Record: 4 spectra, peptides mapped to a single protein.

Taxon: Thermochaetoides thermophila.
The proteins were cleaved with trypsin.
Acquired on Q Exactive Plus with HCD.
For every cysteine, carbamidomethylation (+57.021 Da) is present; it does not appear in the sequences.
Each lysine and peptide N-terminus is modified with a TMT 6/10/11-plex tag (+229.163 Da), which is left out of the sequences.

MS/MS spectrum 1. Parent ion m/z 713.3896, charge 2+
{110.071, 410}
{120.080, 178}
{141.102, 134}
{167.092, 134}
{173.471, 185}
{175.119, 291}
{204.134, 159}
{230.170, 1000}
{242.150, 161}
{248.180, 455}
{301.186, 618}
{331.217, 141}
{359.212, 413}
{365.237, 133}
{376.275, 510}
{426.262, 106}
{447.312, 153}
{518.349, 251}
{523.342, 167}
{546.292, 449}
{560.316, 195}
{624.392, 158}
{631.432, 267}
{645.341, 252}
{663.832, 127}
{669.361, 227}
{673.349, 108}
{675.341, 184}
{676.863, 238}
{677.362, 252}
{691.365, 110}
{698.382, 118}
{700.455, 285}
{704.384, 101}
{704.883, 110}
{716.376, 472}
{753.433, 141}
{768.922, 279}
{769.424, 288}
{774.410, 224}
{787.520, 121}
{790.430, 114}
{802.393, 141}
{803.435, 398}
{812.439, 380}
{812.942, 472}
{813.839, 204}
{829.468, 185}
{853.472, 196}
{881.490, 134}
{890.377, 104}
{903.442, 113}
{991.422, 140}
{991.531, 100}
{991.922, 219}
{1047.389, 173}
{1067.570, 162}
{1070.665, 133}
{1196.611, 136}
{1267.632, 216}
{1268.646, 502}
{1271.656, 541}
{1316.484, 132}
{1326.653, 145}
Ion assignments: 120.08 [imm. F]; 230.17 [intact tag]; 331.22 [a_1]; 359.21 [b_1]; 376.28 [y_1]; 523.34 [y_2]; 624.39 [y_3]; 673.35 [b_3]; 704.38 [prec-H2O²⁺]; 704.88 [prec-NH3²⁺]; 753.43 [y_4]; 802.39 [b_4]; 881.49 [y_5]; 903.44 [b_5]; 1067.57 [y_6]
Likeliest peptide: EWQETFK 99%

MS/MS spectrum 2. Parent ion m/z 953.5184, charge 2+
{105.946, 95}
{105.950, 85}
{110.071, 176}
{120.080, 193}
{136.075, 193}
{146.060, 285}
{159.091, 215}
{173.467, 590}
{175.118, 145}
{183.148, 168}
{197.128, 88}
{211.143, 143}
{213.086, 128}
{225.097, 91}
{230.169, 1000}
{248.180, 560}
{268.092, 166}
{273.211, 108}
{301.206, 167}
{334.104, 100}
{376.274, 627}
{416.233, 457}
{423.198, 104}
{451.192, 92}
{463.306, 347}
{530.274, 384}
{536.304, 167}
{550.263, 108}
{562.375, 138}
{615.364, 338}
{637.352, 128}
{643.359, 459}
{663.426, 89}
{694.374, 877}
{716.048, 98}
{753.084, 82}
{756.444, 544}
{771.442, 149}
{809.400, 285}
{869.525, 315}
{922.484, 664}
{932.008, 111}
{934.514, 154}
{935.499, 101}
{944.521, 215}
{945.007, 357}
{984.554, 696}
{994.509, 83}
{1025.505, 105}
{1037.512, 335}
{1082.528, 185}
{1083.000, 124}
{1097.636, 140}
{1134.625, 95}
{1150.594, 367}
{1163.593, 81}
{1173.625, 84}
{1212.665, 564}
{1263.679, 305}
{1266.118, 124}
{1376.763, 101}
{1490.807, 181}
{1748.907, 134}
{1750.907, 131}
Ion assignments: 230.17 [intact tag]; 273.21 [a_1]; 301.21 [b_1]; 376.27 [y_1]; 416.23 [b_2]; 530.27 [b_3]; 536.30 [y_2]; 615.36 [a_4]; 637.35 [y_3]; 643.36 [b_4]; 694.37 [y_4]; 756.44 [b_5]; 809.40 [y_5]; 869.53 [b_6]; 922.48 [y_6]; 944.52 [prec-H2O²⁺]; 945.01 [prec-NH3²⁺]; 984.55 [b_7]; 1037.51 [y_7]; 1097.64 [b_8]; 1150.59 [y_8]; 1212.67 [b_9]; 1263.68 [y_9]; 1376.76 [y_10]; 1490.81 [y_11]
Likeliest peptide: ADNILLDLDGTCK 99%

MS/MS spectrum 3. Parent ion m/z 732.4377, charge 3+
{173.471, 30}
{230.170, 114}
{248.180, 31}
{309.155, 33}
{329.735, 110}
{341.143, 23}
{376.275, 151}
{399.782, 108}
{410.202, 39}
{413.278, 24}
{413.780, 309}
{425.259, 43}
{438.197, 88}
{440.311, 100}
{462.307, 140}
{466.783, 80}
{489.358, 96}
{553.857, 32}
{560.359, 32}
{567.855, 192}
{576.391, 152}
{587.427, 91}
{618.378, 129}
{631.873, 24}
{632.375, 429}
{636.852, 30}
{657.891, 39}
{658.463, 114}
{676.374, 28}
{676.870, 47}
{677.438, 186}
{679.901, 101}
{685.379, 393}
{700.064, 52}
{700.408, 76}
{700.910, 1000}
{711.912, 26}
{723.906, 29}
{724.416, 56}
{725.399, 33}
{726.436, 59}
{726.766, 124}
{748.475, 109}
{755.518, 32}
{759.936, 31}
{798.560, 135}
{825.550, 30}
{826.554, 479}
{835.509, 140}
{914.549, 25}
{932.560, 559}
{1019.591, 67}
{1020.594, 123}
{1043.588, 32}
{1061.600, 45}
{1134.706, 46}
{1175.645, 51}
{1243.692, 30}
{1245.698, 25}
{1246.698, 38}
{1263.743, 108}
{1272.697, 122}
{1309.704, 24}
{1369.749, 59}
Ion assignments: 230.17 [intact tag]; 309.16 [internal-PPN]; 329.74 [b_2²⁺]; 341.14 [internal-PNE]; 376.28 [y_1]; 413.78 [b_4²⁺]; 438.20 [internal-PPNE]; 462.31 [b_5²⁺]; 466.78 [y_7²⁺]; 489.36 [y_2]; 567.86 [b_7²⁺]; 576.39 [y_3]; 587.43 [b_1]; 632.38 [b_8²⁺]; 636.85 [y_10²⁺]; 658.46 [b_2]; 676.37 [y_11-H2O²⁺]; 676.87 [y_11-NH3²⁺]; 677.44 [y_4]; 685.38 [y_11²⁺]; 724.42 [b_10²⁺]; 726.44 [prec-H2O³⁺]; 726.77 [prec-NH3³⁺]; 748.48 [y_5]; 755.52 [b_3]; 759.94 [b_11²⁺]; 798.56 [a_4]; 826.55 [b_4]; 835.51 [y_6]; 914.55 [y_7-H2O]; 932.56 [y_7]; 1043.59 [y_8-H2O]; 1061.60 [y_8]; 1134.71 [b_7]; 1175.65 [y_9]; 1263.74 [b_8]; 1272.70 [y_10]; 1369.75 [y_11]
Likeliest peptide: KAPAPPNEPSATSLK 99%

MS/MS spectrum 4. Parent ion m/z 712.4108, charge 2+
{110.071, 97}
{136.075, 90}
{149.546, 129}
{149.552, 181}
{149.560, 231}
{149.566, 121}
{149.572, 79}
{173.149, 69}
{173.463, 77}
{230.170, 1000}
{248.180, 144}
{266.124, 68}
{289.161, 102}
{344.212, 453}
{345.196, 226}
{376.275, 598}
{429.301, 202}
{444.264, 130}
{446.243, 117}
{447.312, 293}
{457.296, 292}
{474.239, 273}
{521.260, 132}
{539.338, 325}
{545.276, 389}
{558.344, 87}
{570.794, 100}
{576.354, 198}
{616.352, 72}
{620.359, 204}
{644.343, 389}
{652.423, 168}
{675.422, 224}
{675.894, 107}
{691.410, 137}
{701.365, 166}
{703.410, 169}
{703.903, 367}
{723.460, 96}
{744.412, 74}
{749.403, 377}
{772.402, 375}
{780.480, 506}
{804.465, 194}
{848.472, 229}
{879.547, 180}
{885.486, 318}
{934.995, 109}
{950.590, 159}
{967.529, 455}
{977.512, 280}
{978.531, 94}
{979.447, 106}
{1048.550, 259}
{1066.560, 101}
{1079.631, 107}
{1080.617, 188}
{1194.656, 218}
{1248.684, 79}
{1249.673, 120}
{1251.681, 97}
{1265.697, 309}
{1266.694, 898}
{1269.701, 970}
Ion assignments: 136.08 [imm. Y]; 230.17 [intact tag]; 345.20 [b_1]; 376.28 [y_1]; 446.24 [a_2]; 474.24 [b_2]; 539.34 [y_2]; 545.28 [b_3]; 616.35 [a_4]; 644.34 [b_4]; 652.42 [y_3]; 701.37 [b_5]; 703.41 [prec-H2O²⁺]; 703.90 [prec-NH3²⁺]; 723.46 [y_4]; 744.41 [a_6]; 772.40 [b_6]; 780.48 [y_5]; 879.55 [y_6]; 885.49 [b_7]; 950.59 [y_7]; 1048.55 [b_8]; 1079.63 [y_8]
Likeliest peptide: DEAVGAIYK 99%

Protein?
mitogen-activated protein kinase (CTHT_0016570, G0S2A7, Chaetomium thermophilum).